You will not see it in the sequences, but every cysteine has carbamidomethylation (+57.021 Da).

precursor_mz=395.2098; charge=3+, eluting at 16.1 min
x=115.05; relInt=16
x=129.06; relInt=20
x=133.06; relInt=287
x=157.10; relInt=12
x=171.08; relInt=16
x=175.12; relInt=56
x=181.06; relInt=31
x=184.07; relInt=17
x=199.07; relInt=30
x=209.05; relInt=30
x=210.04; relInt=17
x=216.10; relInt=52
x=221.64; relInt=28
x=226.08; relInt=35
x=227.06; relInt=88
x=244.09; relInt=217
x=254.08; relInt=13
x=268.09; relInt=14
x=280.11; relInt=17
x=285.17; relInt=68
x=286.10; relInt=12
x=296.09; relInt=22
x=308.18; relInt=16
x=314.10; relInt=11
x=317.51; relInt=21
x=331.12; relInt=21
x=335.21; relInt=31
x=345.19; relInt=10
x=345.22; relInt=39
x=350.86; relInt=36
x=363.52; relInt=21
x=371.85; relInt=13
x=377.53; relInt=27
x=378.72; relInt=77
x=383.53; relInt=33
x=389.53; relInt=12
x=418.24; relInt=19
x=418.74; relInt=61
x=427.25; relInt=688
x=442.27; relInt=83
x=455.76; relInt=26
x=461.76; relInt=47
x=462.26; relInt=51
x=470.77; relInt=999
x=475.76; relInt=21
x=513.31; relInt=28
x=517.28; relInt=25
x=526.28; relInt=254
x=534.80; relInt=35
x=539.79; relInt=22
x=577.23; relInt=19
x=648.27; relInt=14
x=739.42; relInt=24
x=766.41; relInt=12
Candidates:
1. DQSPSRAPGLR, 0.99
Mods: none; Calculated mass: 1182.6105 Da; Precursor mass error: -2.5 ppm; Backbone bonds with an ion: 9 of 10; From protein: Heme oxygenase 1 (HMOX1, P09601); Measured neutral mass: 1182.608 Da
Annotation: 175.12 is y1; 345.22 is y3; 442.27 is y4; 221.64 is y4^2; 513.31 is y5; 335.21 is y6^2; 378.72 is y7^2; 427.25 is y8^2; 285.17 is y8^3; 470.77 is y9^2; 534.80 is y10^2; 244.09 is b2; 331.12 is b3; 739.42 is y7-NH3; 418.24 is y8-H2O^2; 418.74 is y8-NH3^2; 461.76 is y9-H2O^2; 462.26 is y9-NH3^2; 526.28 is y10-NH3^2; 226.08 is b2-H2O; 227.06 is b2-NH3; 314.10 is b3-NH3; 216.10 is a2; 389.53 is p-NH3^3

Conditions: The sample originates from Homo sapiens. The peptides come from proteins digested with trypsin. Fragmentation: HCD.